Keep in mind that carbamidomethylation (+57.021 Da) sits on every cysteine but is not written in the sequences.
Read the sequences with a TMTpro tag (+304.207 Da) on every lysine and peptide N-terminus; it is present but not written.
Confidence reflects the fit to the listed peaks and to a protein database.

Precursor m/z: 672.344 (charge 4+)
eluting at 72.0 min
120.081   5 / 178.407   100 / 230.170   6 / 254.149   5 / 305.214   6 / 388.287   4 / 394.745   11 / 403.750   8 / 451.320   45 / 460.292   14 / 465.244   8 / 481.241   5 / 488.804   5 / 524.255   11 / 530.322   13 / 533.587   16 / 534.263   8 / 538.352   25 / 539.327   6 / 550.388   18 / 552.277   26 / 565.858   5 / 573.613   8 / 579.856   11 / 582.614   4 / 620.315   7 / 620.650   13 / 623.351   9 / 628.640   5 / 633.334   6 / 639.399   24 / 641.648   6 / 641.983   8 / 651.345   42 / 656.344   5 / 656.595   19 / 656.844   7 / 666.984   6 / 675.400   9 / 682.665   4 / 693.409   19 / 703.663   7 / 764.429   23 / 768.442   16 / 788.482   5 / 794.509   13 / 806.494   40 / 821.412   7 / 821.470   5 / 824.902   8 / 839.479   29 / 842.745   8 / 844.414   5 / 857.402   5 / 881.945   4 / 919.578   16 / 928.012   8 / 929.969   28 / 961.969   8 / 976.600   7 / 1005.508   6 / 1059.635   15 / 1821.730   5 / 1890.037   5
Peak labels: 451.320 (y1); 651.345 (b3); 929.969 (y13-CH4SO^2); 552.277 (b2); 764.429 (b4); 550.388 (y2); 794.509 (y4); 623.351 (a3); 534.263 (b2-H2O); 961.969 (y13^2); 465.244 (b1); 305.214 (whole tag); 633.334 (b3-H2O); 120.081 (immonium F); 656.344 (precursor-CH4SO^4)
Shortlist:
#1 CSVLPLSQNQEFM[Oxidation]PFVK with a calcium ion in place of two protons (+37.947 Da) (unlocalised) [about even]
Observed mass: 2685.347 Da

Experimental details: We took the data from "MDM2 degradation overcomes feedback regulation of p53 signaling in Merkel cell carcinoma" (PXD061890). Organism of origin: Homo sapiens. Enzymatic digestion was performed using trypsin. The fragmentation method was HCD, and the measurements were made on Orbitrap Fusion Lumos.